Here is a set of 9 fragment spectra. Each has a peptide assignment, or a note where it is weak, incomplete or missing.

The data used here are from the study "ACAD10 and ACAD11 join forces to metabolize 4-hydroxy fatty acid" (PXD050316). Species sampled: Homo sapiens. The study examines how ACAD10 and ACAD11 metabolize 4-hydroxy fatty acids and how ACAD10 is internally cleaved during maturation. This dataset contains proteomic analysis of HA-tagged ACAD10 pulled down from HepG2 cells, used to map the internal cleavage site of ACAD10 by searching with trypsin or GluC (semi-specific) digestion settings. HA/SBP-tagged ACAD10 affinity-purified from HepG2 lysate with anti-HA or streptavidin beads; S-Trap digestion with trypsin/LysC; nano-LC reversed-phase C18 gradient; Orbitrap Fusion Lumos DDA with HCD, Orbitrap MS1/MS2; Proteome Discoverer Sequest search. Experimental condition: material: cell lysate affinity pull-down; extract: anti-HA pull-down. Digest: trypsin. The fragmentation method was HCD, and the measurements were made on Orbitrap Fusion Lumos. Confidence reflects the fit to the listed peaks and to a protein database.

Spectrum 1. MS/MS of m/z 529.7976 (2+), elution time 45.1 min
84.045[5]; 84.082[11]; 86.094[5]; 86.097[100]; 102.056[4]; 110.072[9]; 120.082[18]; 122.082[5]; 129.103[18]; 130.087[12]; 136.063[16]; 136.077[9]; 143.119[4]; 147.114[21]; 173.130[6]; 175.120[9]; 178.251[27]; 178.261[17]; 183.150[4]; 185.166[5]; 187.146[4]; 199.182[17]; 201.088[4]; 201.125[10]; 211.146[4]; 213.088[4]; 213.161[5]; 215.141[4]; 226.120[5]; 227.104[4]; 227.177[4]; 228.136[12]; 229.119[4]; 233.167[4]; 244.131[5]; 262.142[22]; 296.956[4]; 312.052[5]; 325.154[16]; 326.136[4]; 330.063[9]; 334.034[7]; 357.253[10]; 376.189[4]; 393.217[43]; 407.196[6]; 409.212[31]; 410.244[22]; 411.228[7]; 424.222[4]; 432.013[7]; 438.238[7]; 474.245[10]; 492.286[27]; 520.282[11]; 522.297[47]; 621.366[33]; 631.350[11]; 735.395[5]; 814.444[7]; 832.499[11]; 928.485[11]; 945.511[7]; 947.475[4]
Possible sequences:
1) LNN(-nh3)LVLFDK (confidence 75%)
2) other (confidence 25%)
Neutral mass: 1057.581 Da
Ion assignments: imm(K-NH3) (84.08) | imm(L/I) (86.10) | imm(F) (120.08) | y1-H2O (129.10) | y1-NH3 (130.09) | y1 (147.11) | int LV-CO (185.17) | int LV (213.16) | b2 (228.14) | y2-H2O (244.13) | y2 (262.14) | b3 (325.15) | int LFD (376.19) | y3 (409.21) | a4 (410.24) | int NN(-nh3)LV (424.22) | b4 (438.24) | b5-NH3 (520.28) | y4 (522.30) | y5 (621.37) | y7-NH3 (814.44) | y8-NH3 (928.49) | y8 (945.51)

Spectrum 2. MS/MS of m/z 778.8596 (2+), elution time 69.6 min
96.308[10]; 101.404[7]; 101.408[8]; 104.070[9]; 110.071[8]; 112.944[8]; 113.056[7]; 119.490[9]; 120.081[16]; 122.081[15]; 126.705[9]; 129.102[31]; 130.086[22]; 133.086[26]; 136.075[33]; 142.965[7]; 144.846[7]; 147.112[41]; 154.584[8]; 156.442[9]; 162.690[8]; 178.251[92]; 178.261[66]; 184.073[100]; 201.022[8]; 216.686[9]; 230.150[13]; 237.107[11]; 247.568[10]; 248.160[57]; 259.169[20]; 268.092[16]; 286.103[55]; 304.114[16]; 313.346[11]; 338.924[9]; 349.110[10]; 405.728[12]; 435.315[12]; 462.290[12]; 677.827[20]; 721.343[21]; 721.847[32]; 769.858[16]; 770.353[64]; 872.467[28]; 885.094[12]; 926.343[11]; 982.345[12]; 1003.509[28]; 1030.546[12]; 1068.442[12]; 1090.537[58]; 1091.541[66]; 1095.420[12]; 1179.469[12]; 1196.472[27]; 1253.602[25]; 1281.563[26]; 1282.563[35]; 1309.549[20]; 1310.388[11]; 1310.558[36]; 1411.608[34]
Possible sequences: unidentified
Neutral mass: 1555.705 Da

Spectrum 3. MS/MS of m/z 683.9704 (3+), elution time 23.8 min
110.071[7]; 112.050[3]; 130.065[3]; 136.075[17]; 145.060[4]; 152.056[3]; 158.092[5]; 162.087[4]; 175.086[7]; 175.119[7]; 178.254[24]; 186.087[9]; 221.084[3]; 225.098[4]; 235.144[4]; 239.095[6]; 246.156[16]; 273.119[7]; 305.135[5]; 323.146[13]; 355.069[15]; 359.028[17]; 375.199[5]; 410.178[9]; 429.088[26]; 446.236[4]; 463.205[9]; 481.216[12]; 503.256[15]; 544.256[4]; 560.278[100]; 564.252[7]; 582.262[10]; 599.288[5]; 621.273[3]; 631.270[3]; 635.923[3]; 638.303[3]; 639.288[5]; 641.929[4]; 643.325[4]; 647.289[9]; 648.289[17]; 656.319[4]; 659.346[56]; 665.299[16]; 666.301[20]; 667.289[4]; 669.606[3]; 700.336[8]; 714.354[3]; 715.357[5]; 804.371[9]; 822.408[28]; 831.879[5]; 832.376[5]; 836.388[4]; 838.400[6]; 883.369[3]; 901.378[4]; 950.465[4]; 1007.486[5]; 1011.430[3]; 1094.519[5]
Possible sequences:
1) QSSGHGRQGSGSGQS(ph)PSRGR (confidence 20%)
2) QSSGHGRQGSGS(ph)GQSPSRGR (confidence 10%)
3) QSSGHGRQGSGSGQSPS(ph)RGR (confidence 10%)
4) QSSGHGRQGS(ph)GSGQSPSRGR (confidence 5%)
5) other (confidence 55%)
Neutral mass: 2048.889 Da
Ion assignments for the leading candidate: imm(H) (110.07) | y1-NH3 (158.09) | y1 (175.12) | b14-H2O²⁺ (647.29) | b8 (838.40) | b18-NH3²⁺ (901.38) | y9 (1011.43)

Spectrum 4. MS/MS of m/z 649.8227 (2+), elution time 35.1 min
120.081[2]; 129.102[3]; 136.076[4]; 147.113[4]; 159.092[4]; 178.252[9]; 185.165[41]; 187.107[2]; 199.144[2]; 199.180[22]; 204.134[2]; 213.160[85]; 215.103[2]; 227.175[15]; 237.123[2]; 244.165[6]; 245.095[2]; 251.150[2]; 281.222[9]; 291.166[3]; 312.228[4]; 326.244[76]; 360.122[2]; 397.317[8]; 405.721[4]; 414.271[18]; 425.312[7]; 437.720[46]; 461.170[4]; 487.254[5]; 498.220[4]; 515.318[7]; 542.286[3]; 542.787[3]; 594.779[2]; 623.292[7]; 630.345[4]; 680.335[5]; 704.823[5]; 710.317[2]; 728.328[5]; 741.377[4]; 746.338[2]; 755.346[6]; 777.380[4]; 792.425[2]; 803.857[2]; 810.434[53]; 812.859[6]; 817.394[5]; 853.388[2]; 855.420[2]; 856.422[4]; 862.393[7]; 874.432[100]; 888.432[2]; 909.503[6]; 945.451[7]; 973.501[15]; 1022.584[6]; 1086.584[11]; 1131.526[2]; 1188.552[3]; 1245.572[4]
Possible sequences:
1) GSIWNPDGIDPK (confidence 35%)
2) other (confidence 65%)
Neutral mass: 1297.631 Da
Ion assignments: y1-H2O (129.10) | y1 (147.11) | imm(W) (159.09) | y2 (244.17) | y7 (741.38) | y8 (855.42)

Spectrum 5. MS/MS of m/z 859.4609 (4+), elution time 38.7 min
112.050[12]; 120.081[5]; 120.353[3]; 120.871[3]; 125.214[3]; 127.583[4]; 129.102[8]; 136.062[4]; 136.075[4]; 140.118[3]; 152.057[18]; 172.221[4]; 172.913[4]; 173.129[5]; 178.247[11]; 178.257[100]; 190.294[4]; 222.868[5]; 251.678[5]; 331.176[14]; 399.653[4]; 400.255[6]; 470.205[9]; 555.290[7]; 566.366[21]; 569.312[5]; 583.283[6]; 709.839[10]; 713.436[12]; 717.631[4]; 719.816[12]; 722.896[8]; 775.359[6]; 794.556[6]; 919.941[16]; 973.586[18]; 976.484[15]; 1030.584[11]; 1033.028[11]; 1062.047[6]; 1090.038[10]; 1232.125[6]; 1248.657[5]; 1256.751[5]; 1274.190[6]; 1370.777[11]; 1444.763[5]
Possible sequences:
1) KTVAPSTC(cam)SKPTC(cam)PPPELLGGPSVFIFPPKPK (confidence 90%)
Calculated monoisotopic mass: 3433.8142 Da; Explained intensity: 32%; Bonds covered: 9 of 31; Neutral mass: 3433.814 Da
Ion assignments: imm(F) (120.08) | y1-H2O (129.10) | b4 (400.26) | y5 (566.37) | b13²⁺ (709.84) | y6 (713.44) | b17²⁺ (919.94) | y8 (973.59) | b18²⁺ (976.48) | b19²⁺ (1033.03) | b21²⁺ (1090.04) | y11 (1256.75) | y13 (1370.78)

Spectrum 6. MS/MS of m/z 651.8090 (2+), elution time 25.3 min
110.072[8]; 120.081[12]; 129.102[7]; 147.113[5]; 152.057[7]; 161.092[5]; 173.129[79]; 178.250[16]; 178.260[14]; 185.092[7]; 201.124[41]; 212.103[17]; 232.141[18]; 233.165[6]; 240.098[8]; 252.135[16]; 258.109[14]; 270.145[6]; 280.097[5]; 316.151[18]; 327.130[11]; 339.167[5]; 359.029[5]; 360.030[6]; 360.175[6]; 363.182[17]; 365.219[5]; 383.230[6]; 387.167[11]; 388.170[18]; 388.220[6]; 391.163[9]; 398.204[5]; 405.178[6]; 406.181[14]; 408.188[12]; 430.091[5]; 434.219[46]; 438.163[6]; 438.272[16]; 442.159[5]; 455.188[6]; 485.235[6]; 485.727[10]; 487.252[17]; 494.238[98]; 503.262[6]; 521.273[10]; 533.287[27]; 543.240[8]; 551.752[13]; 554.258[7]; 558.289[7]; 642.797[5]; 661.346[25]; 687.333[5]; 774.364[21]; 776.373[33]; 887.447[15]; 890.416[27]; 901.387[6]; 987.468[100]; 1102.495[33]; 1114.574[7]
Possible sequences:
1) SLDPNDQVAMGR (confidence 99%)
Calculated monoisotopic mass: 1301.6034 Da; Explained intensity: 63%; Bonds covered: 9 of 11; Protein match: Protein AATF (AATF, Q9NY61); Neutral mass: 1301.603 Da
Ion assignments: a2 (173.13) | b2 (201.12) | int PN (212.10) | y2 (232.14) | b3 (316.15) | int DPN (327.13) | y3 (363.18) | y4 (434.22) | int DPND (442.16) | int PNDQ (455.19) | y9-H2O²⁺ (485.24) | y9-NH3²⁺ (485.73) | y9²⁺ (494.24) | y5 (533.29) | y10-NH3²⁺ (543.24) | y10²⁺ (551.75) | int PNDQV (554.26) | y6 (661.35) | y7 (776.37) | y8 (890.42) | y9 (987.47) | y10 (1102.50)

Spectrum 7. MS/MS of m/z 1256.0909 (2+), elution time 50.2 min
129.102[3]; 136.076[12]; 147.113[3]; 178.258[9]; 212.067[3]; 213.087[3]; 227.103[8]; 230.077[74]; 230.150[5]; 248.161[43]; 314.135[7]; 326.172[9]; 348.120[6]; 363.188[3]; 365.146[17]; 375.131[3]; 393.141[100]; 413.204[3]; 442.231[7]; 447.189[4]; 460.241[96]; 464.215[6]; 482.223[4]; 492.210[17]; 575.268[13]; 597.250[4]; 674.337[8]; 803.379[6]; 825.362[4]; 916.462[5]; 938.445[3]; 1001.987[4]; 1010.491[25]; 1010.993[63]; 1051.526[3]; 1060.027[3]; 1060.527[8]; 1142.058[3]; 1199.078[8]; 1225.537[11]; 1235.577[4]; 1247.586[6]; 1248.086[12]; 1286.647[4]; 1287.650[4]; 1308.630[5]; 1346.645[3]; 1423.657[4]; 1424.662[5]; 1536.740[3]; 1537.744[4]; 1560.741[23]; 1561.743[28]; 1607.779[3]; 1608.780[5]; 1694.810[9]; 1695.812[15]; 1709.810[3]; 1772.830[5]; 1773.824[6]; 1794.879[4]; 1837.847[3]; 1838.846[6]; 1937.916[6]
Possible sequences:
1) DNYVPEVSALDQEIIEVDPDTK with a sodium ion in place of a proton (+21.982 Da); the site is not settled (confidence 90%)
Protein match: Small ribosomal subunit protein eS17 (RPS17, P08708); Neutral mass: 2510.167 Da
Ion assignments: y1-H2O (129.10) | imm(Y) (136.08) | y1 (147.11) | b2-H2O (212.07) | int DP (213.09) | int PE (227.10) | b2 (230.08) | y2-H2O (230.15) | y2 (248.16) | int PDT (314.14) | int VPE (326.17) | y3 (363.19) | a3 (365.15) | b3-H2O (375.13) | b3 (393.14) | int PEVS (413.20) | y4-H2O (442.23) | y4 (460.24) | a4 (464.22) | b4 (492.21) | y5 (575.27) | y6 (674.34) | y7 (803.38) | y8 (916.46) | y18-NH3²⁺ (1001.99) | y18²⁺ (1010.49) | y19²⁺ (1060.03) | prec-NH3²⁺ (1247.59) | prec-NH3²⁺+i (1248.09) | y11 (1308.63) | y12 (1423.66) | y12+i (1424.66) | y13 (1536.74) | y13+i (1537.74) | y14 (1607.78) | y14+i (1608.78) | y15 (1694.81) | y15+i (1695.81) | b16 (1837.85) | b16+i (1838.85)

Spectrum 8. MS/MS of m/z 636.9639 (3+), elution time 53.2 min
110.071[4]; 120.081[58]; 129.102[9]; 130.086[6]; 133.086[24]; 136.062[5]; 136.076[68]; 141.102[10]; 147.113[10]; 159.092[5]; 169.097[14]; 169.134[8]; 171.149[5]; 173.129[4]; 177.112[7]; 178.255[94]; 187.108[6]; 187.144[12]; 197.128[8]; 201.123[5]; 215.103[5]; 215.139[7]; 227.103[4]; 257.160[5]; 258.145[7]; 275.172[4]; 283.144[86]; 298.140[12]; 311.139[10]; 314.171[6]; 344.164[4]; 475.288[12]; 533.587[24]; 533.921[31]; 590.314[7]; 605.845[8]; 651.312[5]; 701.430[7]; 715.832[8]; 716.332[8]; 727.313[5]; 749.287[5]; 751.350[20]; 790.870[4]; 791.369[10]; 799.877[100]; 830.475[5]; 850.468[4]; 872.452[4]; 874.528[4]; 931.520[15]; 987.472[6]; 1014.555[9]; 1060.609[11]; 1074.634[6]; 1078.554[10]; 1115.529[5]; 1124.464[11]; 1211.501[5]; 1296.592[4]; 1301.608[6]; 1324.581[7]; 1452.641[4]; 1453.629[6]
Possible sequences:
1) FYPAEWQDFLDSLQK plus a sodium ion in place of a proton (+21.982 Da), site not determined (confidence 90%)
Protein match: Nucleolar protein 16 (NOP16, Q9Y3C1); Neutral mass: 1907.870 Da
Ion assignments: imm(F) (120.08) | y1-H2O (129.10) | y1-NH3 (130.09) | imm(Y) (136.08) | int PA-CO (141.10) | y1 (147.11) | imm(W) (159.09) | int PA (169.10) | int SL-CO (173.13) | int SL (201.12) | y2-H2O (257.16) | y2-NH3 (258.15) | y2 (275.17) | a2 (283.14) | int PAE (298.14) | b2 (311.14) | y4 (475.29) | y13³⁺ (533.59) | y13³⁺+i (533.92) | y5 (590.31) | y10²⁺ (651.31) | y11²⁺ (715.83) | y11²⁺+i (716.33) | int PAEWQD(na) (749.29) | y12²⁺ (751.35) | y13-H2O²⁺ (790.87) | y13-NH3²⁺ (791.37) | y13²⁺ (799.88) | y7 (850.47) | y8 (987.47) | y9 (1115.53) | y10 (1301.61)

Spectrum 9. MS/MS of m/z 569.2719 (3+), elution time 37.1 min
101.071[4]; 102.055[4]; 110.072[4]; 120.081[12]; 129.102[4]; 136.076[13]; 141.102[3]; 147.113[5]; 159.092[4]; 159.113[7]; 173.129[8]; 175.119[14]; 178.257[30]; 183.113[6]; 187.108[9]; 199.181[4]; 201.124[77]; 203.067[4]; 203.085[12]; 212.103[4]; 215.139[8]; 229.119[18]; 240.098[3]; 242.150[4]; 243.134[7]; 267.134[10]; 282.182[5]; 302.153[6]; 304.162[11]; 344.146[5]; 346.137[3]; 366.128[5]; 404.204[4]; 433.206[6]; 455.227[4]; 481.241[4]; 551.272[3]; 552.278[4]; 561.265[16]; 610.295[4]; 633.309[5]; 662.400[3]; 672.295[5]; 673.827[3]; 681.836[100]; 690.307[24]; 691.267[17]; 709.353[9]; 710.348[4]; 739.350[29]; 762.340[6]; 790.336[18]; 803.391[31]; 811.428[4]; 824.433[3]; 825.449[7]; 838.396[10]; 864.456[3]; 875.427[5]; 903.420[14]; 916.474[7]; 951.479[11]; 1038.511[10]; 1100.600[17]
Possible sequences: none found
Neutral mass: 1704.794 Da